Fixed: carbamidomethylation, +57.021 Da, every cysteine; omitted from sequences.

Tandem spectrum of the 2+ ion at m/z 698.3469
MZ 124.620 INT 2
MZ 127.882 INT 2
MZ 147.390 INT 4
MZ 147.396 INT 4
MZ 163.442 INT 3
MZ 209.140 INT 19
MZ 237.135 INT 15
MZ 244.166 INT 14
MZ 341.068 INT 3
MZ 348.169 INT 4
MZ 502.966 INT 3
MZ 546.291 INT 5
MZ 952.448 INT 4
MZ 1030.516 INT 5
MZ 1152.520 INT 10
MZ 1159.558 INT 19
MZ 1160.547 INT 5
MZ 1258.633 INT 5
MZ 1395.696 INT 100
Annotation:
a2	209.14
y11	1159.56
b2	237.14
y2	244.17
b11	1152.52
y10	1030.52
y12	1258.63
b9	952.45
b3-H2O	348.17
Likeliest peptide: HVELNNASSEAPK
Est. probability: 90%
Error: +0.2 ppm
Protein: Large ribosomal subunit protein uL10m (LOC113493328, A0A7E5VFI8)
Neutral mass: 1394.679 Da
Residues the ladder does not order: L4-S9, E10-A11, P12-K13

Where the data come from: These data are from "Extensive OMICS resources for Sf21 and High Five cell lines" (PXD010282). The study covers Spodoptera frugiperda and Trichoplusia ni. Digestion protease: trypsin. Processing: isotope clusters collapsed and converted to charge 1; other peaks left as measured.